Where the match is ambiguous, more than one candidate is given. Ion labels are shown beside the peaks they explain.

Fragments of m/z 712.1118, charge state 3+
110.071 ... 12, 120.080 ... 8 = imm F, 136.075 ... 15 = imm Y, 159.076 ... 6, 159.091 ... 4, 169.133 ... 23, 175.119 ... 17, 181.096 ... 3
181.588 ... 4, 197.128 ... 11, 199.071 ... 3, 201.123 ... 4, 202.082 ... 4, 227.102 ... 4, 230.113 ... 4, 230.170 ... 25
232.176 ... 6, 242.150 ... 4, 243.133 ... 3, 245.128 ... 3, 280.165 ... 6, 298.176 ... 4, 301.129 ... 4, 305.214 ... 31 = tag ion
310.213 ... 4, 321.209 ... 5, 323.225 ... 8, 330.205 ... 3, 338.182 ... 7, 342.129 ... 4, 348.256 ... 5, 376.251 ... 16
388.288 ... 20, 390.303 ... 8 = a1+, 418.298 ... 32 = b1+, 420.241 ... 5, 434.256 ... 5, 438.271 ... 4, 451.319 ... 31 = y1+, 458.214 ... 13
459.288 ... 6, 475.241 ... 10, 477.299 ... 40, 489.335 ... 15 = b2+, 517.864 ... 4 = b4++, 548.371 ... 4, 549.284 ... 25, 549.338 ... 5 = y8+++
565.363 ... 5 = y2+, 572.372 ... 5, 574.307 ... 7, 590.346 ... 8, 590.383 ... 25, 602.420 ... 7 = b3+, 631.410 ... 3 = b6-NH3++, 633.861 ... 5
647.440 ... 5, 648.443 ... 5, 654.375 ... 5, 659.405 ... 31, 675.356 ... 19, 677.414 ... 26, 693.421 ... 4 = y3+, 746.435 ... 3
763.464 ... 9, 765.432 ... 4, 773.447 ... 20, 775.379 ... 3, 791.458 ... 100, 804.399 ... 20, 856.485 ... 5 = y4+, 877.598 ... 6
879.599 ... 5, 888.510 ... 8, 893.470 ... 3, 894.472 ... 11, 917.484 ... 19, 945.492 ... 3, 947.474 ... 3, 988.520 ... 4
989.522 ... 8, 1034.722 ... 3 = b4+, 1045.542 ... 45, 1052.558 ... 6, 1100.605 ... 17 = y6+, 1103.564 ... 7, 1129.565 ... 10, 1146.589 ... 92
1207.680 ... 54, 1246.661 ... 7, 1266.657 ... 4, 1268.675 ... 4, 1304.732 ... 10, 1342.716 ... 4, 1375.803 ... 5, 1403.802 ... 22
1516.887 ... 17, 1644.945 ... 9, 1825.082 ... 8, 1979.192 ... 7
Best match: [+304.2071]-LAIK[+304.2071]PFYQNK[+304.2071]
ID confidence: high, 90%
Mods: a TMTpro tag on the N-terminus, a TMTpro tag on K4 and a TMTpro tag on K10
Share of listed intensity explained: 16%
Protein match: MKIAA3013 protein (Scaf11, Q6ZPE9)
Position in protein: 1393-1402
Protein's organism: Mus musculus
Order taken from the database: P5-F6
Likely interfering peptide: [+304.2071]-ATISNPVTGALETVHYR, 3+, precursor 711.73. Ions: 175.119 [y1+], 338.182 [y2+], 475.241 [y3+], 477.299 [b2+], 574.307 [y4+], 590.383 [b3+], 675.356 [y5+], 677.414 [b4+], 791.458 [b5+], 804.399 [y6+], 888.510 [b6+], 917.484 [y7+], 988.520 [y8+], 1045.542 [y9+], 1146.589 [y10+], 1342.716 [y12+]

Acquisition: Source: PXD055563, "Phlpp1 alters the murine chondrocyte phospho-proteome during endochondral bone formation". Taxonomy: Mus musculus. Sample conditions: material: chondrocytes; extract: total protein (unenriched); fraction: 06. Proteins were subjected to digestion with trypsin. Data acquired on Orbitrap Fusion Lumos.